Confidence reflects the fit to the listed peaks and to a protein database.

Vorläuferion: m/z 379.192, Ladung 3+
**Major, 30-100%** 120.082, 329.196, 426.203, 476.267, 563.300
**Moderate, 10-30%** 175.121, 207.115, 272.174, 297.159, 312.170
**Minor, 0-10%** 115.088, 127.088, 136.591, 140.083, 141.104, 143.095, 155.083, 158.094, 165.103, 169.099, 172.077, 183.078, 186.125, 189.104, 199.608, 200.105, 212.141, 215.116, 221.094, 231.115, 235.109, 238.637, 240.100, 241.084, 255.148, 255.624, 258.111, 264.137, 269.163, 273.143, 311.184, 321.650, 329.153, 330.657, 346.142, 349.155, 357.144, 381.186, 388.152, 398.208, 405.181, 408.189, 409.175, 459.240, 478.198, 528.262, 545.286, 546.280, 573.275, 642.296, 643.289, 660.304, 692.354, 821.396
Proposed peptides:
* PAQEFSFGPR 99%
Modifications: none
Molecular formula: C52H74N14O15
Calculated mass: 1134.5458 Da
Bonds covered: 8 of 9
Precursor neutral mass: 1134.554 Da
Order taken from the database: P1-A2
Annotation: 120.082 [immonium F], 127.088 [int(GP-28)], 136.591 [y2^2], 141.104 [a2], 155.083 [int(GP)], 158.094 [y1-17], 165.103 [y3^2], 169.099 [b2], 175.121 [y1], 200.105 [int(AQ)], 207.115 [int(FS-28)], 235.109 [int(FS)], 238.637 [y4^2], 240.100 [int(QE-18)], 255.148 [y2-17], 258.111 [int(QE)], 269.163 [a3], 272.174 [y2], 297.159 [b3], 311.184 [y3-18], 312.170 [y3-17], 329.196 [y3], 398.208 [a4], 405.181 [int(QEF)], 408.189 [b4-18], 409.175 [b4-17], 426.203 [b4], 459.240 [y4-17], 476.267 [y4], 545.286 [y5-18], 563.300 [y5], 573.275 [b5], 642.296 [b6-18], 660.304 [b6], 692.354 [y6-18], 821.396 [y7-18]

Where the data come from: Derived from Homo sapiens. The digest was prepared with trypsin. Tandem mass spectra were obtained by HCD.